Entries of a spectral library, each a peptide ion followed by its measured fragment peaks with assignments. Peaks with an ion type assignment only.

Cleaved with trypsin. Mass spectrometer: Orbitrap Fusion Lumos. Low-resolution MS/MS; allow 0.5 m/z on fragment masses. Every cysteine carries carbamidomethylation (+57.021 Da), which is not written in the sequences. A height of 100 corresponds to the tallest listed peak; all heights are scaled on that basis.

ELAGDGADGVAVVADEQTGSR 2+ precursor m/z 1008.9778
215.21 5 a2
244.12 4 y2-H2O
296.19 4 b3-H2O
301.20 4 y3-H2O
420.26 4 y4
468.25 5 b5-H2O
525.30 8 b6-H2O
548.38 6 y5
596.35 6 b7-H2O
614.44 5 b7
677.36 20 y6
711.34 4 b8-H2O
768.38 6 b9-H2O
792.39 14 y7
863.45 41 y8
867.36 5 b10-H2O
885.41 4 b10
938.46 4 b11-H2O
956.55 5 b11
962.49 59 y9
1061.58 39 y10
1114.59 5 y11-H2O
1132.59 100 y11
1231.69 15 y12
1288.72 44 y13
1403.71 41 y14
1474.76 11 y15
1531.79 24 y16
1646.77 8 y17
1703.81 12 y18
1774.80 6 y19
Confidence in the match: almost certain

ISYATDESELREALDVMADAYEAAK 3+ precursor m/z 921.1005
346.19 10 b3-H2O
652.35 16 y6
767.42 16 y7
838.44 33 y8
969.54 39 y9
991.77 23 y18(2+)
1056.32 38 y19(2+)
1068.56 21 y10
1113.77 43 y20(2+)
1164.32 100 y21(2+)
1183.59 20 y11
1190.80 12 y22-H2O(2+)
1199.81 83 y22(2+)
1281.39 62 y23(2+)
1296.73 10 y12
1315.86 14 y24-H2O(2+)
1324.88 66 y24(2+)
1465.75 9 b13
1693.88 10 b15
Confidence in the match: almost certain

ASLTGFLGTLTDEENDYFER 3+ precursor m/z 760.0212
254.20 16 b3-H2O
373.28 15 b4
430.27 36 b5
451.28 32 y3
559.35 23 b6-H2O
577.35 17 b6
614.37 57 y4
672.43 21 b7-H2O
690.43 17 b7
729.43 50 y5
830.48 27 b9-H2O
843.39 83 y6
943.54 14 b10-H2O
954.44 22 y7-H2O
972.43 82 y7
1083.46 30 y8-H2O
1101.50 59 y8
1198.49 21 y9-H2O
1216.50 100 y9
1299.55 23 y10-H2O
1317.53 95 y10
1430.64 18 y11
1570.72 14 y13-H2O
1588.73 17 y13
Confidence in the match: almost certain

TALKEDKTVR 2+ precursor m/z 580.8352
173.08 12 b2
286.16 9 b3
438.41 39 y7(2+)
494.91 93 y8(2+)
503.36 27 y4
530.44 35 y9(2+)
571.69 46 p-H2O(2+)
618.40 30 y5
658.40 15 b6
747.46 100 y6
875.53 83 y7
988.62 41 y8
Confidence in the match: almost certain